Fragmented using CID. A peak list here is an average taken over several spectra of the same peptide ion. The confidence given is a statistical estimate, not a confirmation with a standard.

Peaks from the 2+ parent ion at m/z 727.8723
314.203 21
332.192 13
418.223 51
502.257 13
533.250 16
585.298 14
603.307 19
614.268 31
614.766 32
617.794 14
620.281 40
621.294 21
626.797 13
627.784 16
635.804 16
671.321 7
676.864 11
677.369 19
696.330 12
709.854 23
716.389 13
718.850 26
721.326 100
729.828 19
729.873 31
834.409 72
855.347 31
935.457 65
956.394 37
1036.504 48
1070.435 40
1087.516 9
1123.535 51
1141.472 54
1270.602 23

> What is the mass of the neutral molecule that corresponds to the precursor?
Using (m/z − 1.00728) × 2, the mass is 1453.730 Da.

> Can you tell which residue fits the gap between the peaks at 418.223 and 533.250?
The gap is 115.027, which matches aspartate (D), residue mass 115.027.

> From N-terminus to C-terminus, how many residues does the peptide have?
The peptide has 14 residues.

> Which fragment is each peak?
418.223,y4
533.250,y5 +D
620.281,y6 +S
721.326,y7 +T
834.409,y8 +L
935.457,y9 +T
1036.504,y10 +T
1123.535,y11 +S
1270.602,y12 +F
635.804,y12^2
671.321,y13^2 +A
332.192,b3 +LAF
626.797,y12-H2O^2
502.257,b5-H2O
603.307,b6-H2O
716.389,b7-H2O
621.294,y6 13C

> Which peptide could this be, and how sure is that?
LAFSTTLTSDPSSK, 99%

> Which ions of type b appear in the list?
b3.